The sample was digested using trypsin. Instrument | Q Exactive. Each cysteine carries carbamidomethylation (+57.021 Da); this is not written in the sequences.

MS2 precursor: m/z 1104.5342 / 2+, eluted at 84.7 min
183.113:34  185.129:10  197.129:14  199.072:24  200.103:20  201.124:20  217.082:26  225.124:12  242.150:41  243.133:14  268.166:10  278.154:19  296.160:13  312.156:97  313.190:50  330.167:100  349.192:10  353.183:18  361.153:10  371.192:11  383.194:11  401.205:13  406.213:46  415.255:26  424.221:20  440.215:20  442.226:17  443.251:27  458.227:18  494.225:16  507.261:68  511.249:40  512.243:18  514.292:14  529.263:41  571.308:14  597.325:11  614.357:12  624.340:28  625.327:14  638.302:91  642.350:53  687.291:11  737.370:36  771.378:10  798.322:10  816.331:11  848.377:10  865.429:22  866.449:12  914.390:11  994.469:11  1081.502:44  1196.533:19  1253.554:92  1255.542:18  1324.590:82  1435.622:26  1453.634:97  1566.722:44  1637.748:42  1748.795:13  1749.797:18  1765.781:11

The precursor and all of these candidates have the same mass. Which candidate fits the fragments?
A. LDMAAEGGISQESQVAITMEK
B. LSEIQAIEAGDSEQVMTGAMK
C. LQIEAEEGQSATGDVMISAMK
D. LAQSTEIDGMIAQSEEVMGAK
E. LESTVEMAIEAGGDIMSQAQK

B fits best. Matched b and y ion counts: 0 for A, 20 for B, 3 for C, 3 for D and 2 for E.

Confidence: 99%
What each peak is: 183.11 b2-H2O | 185.13 internal AI | 199.07 internal SE-H2O | 200.10 internal QA | 201.12 b2 | 217.08 internal SE | 225.12 internal EI-H2O | 242.15 internal IQ | 243.13 internal EI | 278.15 y2 | 312.16 b3-H2O | 313.19 internal IQA | 330.17 b3 | 349.19 y3 | 353.18 internal EIQ-H2O | 361.15 internal MTGA | 371.19 internal EIQ | 406.21 y4 | 415.26 a4 | 443.25 b4 | 458.23 internal SEIQ | 507.26 y5 | 571.31 b5 | 624.34 b6-H2O | 625.33 b6-NH3 | 638.30 y6 | 642.35 b6 | 737.37 y7 | 865.43 y8 | 994.47 y9 | 1081.50 y10 | 1196.53 y11 | 1253.55 y12 | 1324.59 y13 | 1435.62 y14-H2O | 1453.63 y14 | 1566.72 y15 | 1637.75 y16 | 1748.80 y17-NH3 | 1749.80 y17-NH3 13C